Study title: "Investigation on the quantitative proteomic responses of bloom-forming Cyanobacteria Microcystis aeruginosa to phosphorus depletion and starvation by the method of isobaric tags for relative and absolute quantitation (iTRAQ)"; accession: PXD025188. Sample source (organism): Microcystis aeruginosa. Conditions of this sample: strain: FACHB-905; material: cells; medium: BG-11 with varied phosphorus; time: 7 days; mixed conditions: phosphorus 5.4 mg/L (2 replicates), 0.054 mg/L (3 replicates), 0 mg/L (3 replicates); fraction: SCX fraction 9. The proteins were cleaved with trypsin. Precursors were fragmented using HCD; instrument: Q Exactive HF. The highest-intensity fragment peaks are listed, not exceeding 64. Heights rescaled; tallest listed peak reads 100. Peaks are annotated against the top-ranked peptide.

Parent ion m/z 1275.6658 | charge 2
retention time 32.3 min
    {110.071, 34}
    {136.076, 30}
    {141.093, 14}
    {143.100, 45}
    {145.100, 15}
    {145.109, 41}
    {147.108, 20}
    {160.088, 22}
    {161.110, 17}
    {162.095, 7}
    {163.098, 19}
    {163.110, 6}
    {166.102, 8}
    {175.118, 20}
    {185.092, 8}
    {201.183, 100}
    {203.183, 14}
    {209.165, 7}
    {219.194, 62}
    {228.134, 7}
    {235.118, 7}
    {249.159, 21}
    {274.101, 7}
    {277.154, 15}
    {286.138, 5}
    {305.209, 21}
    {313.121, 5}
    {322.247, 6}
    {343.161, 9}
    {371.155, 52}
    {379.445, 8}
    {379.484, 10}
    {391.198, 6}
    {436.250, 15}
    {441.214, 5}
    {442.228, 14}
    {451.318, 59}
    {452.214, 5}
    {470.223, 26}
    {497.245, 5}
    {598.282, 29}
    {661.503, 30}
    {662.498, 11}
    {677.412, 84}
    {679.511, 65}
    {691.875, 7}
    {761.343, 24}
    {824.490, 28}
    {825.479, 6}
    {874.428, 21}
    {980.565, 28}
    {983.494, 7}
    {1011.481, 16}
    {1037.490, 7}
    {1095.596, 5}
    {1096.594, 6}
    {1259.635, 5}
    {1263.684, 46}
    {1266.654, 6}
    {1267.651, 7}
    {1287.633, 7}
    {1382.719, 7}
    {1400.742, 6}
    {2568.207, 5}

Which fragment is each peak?
451.318 y1 +K(itraq8), 677.412 y3 +PE, 980.565 y6 +GVF, 1095.596 y7 +D, 1263.684 y9 +PA, 1400.742 y10 +H, 277.154 b2 +IY, 874.428 b8, 1037.490 b9 +Y, 1287.633 b11 +LH, 691.875 y10-H2O 2+, 249.159 a2, 1259.635 a11, 1266.654 precursor-H2O 2+, 274.101 SGE internal, 286.138 GEV internal, 343.161 ADGV internal, 371.155 PSGE internal, 391.198 VQY internal, 470.223 PSGEV internal, 598.282 PSGEVQ internal, 110.071 imm H, 136.076 imm Y, 1096.594 y7 M+1

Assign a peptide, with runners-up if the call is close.
IYPSGEVQYLHPADGVFPEK(itraq8)
Confidence: 0.99
Also possible: n/a

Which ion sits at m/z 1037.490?
m/z 1037.490 is identified as b9, representing the first 9 residues (IYPSGEVQY), charge 1+.